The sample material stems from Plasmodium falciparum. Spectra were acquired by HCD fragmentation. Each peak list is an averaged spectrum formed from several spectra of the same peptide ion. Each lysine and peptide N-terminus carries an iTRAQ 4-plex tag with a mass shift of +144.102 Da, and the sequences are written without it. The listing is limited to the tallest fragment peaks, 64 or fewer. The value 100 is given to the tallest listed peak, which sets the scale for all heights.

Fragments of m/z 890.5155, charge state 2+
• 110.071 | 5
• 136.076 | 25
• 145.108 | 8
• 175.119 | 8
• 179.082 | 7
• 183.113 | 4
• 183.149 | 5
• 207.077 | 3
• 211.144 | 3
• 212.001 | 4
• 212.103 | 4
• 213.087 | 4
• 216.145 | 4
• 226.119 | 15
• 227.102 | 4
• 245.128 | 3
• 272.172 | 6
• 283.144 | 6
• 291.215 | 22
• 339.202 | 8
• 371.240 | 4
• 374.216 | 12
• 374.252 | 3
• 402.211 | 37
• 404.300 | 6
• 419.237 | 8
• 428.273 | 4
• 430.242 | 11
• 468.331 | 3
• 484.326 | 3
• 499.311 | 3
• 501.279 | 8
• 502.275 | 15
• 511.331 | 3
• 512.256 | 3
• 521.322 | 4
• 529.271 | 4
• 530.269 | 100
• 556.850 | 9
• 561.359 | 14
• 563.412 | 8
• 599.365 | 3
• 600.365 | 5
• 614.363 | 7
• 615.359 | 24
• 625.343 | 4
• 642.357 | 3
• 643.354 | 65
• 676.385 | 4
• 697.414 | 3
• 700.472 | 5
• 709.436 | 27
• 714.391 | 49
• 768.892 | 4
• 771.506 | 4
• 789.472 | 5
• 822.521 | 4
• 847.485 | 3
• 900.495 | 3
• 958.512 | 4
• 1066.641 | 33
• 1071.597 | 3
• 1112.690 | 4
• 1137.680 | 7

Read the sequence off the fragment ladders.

The neutral mass calculated from the precursor m/z 890.5155 and charge 2+ is 1779.016 Da.

From a start of water plus a proton (19.018), the y ions read from the C-terminal end:
y1 175.119: +156.101 = R
y2 272.172: +97.053 = P
y3 371.240: +99.068 = V
y4 484.326: +113.086 = L/I
y6 709.436: +225.110 = a gap that may be P + Q (this step gives no order)
y7 822.521: +113.085 = L/I
y9 1066.641: +244.120 = a gap that may be F + P, or L/I + M (this step gives no order)
y10 1137.680: +71.039 = A
From the final y ion to the full peptide (MH+): 642.34 = an open gap

b ions, from the N-terminus, starting at a proton (1.007):
b1 216.145: +215.138 = A with the terminal +144.10
b 402.211: +186.066 = a gap that may be W, or A + D, or E + G (this step gives no order)
b 530.269: +128.058 = Q
b 643.354: +113.085 = L/I
b 714.391: +71.037 = A
b 958.512: +244.121 = a gap that may be F + P, or L/I + M (this step gives no order)
b 1071.597: +113.085 = L/I

Result: A{186.066}QLA{244.121}L{225.110}LVPR, incomplete where a mass is shown. L is written for L/I.

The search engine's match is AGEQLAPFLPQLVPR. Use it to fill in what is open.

- GE: calculated 186.064, observed 186.066
- PF: calculated 244.121, observed 244.121
- PQ: calculated 225.111, observed 225.110
Calculated mass 1779.016 Da; observed 1779.016 Da.

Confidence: 99%
Labelled peaks:
- whole tag, 145.108
- y1, 175.119
- int. LP-28, 183.149
- int. LP, 211.144
- b1, 216.145
- int. PQ, 226.119
- int. PF, 245.128
- y2, 272.172
- int. LPQ, 339.202
- y3, 371.240
- a3, 374.216
- b3, 402.211
- y4, 484.326
- a4, 502.275
- b4-18, 512.256
- b4, 530.269
- a5, 615.359
- b5-18, 625.343
- b5, 643.354
- y6, 709.436
- b6, 714.391
- y7, 822.521
- b8, 958.512
- y9, 1066.641
- b9, 1071.597
- y10, 1137.680